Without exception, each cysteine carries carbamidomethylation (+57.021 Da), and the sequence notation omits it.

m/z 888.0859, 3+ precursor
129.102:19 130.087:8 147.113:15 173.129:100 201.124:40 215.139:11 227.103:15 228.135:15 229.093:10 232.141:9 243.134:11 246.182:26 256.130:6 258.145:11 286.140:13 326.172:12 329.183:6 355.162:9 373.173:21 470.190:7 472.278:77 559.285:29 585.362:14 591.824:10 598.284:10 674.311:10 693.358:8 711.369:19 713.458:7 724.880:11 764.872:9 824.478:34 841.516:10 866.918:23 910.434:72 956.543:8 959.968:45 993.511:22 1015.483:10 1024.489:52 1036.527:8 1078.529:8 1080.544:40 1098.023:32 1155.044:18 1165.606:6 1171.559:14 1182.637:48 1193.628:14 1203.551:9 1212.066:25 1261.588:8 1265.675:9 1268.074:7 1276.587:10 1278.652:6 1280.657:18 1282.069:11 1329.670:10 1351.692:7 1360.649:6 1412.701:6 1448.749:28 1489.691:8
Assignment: none found
Observed mass: 2661.236 Da

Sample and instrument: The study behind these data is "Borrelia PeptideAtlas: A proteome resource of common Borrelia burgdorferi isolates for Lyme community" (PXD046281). The material is from Borreliella burgdorferi. Recorded for this sample: run type: fraction series; strain: B31-5A4; extract: total proteome, high pH reversed-phase fractionation; fraction: fraction 11.